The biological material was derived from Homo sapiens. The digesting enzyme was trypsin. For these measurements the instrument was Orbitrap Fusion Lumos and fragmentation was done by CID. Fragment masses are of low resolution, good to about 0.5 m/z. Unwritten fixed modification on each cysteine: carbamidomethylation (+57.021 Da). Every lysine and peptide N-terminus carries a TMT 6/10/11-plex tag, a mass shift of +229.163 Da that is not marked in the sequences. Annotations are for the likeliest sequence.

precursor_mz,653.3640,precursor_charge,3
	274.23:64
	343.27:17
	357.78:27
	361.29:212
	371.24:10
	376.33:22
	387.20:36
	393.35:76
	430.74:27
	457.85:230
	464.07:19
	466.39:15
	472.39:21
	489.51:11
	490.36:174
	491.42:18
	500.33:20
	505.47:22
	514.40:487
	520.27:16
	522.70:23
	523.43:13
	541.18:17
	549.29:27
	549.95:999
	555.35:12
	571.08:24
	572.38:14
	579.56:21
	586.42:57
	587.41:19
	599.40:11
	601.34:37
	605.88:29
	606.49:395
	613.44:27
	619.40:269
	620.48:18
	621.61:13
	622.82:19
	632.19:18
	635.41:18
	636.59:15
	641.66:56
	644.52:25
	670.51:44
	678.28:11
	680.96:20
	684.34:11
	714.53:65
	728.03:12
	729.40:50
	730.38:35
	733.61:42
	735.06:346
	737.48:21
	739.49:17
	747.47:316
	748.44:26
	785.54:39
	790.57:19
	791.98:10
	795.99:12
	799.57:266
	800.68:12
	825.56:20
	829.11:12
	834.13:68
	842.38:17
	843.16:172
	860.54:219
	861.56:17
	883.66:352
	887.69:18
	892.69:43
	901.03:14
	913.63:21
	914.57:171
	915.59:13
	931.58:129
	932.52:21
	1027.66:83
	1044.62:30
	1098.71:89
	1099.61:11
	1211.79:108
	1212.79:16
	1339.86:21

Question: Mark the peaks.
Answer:
b9^2: 549.95
b8^2: 514.40
b10^2: 606.49
b15-18^2: 883.66
b12^2: 735.06
y6: 747.47
y5: 619.40
b13^2 or y15-18^2: 799.57
y7: 860.54
y3: 361.29
y4: 490.36
b14^2: 843.16
b7: 914.57
y8: 931.58
b10: 1211.79
b9: 1098.71
b8: 1027.66
b14-18^2: 834.13
b5: 714.53
y2: 274.23
b4: 586.42
y6-18: 729.40
b11^2: 670.51
b15^2: 892.69
b6: 785.54
y5-18: 601.34
y9: 1044.62
y6 M+1: 748.44
b8-18^2: 505.47
b11: 1339.86
y4-18: 472.39
y8 M+1: 932.52
b4 M+1: 587.41
y5 M+1: 620.48
y4 M+1: 491.42
y7 M+1: 861.56
b10 M+1: 1212.79
b7 M+1: 915.59
b9 M+1: 1099.61

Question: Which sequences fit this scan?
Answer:
* LSGVQAELALQEESVR 0.99

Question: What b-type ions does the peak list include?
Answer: b4, b5, b6, b7, b8, b9, b10, b11, b12, b14 and b15.

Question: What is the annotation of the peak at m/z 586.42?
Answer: That peak, m/z 586.42, is b4: the first 4 residues (LSGV), charge 1+.

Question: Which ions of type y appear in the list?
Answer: y2, y3, y4, y5, y6, y7, y8 and y9.

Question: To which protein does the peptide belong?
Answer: Rootletin (CROCC, Q5TZA2), residues 1574 to 1589.